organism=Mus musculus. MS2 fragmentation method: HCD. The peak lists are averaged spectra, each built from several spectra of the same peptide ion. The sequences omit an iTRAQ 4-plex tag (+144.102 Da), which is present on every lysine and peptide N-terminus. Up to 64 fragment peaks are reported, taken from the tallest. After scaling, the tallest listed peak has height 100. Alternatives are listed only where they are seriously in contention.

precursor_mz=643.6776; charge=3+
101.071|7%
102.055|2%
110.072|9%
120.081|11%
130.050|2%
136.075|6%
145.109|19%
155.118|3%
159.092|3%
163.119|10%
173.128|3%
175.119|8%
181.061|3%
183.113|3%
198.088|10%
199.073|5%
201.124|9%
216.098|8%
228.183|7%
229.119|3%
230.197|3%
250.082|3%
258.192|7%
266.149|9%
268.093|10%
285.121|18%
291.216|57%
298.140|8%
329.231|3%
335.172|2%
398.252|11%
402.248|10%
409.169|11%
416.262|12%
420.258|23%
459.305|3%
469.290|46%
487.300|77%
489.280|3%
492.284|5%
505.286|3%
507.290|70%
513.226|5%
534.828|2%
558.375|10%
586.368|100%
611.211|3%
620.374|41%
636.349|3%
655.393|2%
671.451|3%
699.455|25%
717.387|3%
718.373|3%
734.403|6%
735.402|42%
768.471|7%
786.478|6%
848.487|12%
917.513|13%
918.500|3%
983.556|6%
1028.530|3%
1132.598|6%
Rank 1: LASAVLSQS[Phospho]LDLSEK
Confidence: very likely, 95%
Chemical formula: C75[13C]6H142N19[15N]2O30P | Calculated monoisotopic mass: 1928.0111 Da | Backbone bonds with an ion: 13 of 14 | Species: Mus musculus | Order taken from the database: Q8-S9
Labelled peaks: 586.368 (b5) | 487.300 (b4) | 507.290 (y3) | 291.216 (y1) | 469.290 (b4-H2O) | 735.402 (y5) | 620.374 (y4) | 699.455 (b6) | 420.258 (y2) | 145.109 (tag ion) | 917.513 (y7-H3PO4) | 416.262 (b3) | 848.487 (y6) | 398.252 (b3-H2O) | 402.248 (y2-H2O) | 198.088 (internal-SQ-H2O) | 558.375 (a5) | 201.124 (internal-LS) | 216.098 (internal-SQ) | 258.192 (b1) | 768.471 (b7-H2O) | 101.071 (imm(Q)) | 786.478 (b7) | 983.556 (b9-H3PO4) | 1132.598 (y9-H3PO4) | 489.280 (y3-H2O) | 459.305 (a4) | 183.113 (internal-LS-H2O) | 173.128 (internal-LS-CO) | 229.119 (internal-LD) | 671.451 (a6) | 329.231 (b2) | 717.387 (y5-H2O) | 718.373 (y5-NH3) | 230.197 (a1) | 102.055 (imm(E))